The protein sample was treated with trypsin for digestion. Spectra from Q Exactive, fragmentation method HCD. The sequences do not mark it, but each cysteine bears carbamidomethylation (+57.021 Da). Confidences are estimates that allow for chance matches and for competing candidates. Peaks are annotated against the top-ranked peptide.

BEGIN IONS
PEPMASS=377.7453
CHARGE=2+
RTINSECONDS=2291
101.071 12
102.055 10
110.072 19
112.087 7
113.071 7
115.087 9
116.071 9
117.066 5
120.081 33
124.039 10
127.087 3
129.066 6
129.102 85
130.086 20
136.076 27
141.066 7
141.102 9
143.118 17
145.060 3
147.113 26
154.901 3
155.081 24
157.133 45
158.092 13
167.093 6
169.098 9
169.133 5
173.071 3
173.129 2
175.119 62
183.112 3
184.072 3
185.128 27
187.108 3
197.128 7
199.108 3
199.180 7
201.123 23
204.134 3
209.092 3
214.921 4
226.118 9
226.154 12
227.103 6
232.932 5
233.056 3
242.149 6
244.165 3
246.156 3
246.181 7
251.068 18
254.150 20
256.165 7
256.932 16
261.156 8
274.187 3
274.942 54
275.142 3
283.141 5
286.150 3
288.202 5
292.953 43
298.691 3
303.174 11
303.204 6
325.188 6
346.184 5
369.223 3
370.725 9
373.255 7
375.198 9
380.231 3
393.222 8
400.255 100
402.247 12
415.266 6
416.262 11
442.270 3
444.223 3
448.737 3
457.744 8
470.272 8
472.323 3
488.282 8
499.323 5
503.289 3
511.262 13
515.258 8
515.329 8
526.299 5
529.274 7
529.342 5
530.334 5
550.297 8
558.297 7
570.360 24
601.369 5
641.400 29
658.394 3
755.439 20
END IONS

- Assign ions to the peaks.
  147.11 y1 +K, 246.18 y2 +V, 303.20 y3 +G, 400.26 y4 +P, 499.32 y5 +V, 570.36 y6 +A, 641.40 y7 +A, 185.13 b2 +LA, 256.17 b3 +A, 129.10 y1-H2O, 130.09 y1-NH3, 157.13 a2, 242.15 internal AAV, 254.15 internal VPG, 325.19 internal AVPG

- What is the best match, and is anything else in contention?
  LAAVPGVK, 99%
Apparently also in the isolation window: KPATQLINNK (3+, m/z 376.22): 226.15 b2, 261.16 y2, 375.20 y3, 488.28 y4, 526.30 b5, 601.37 y5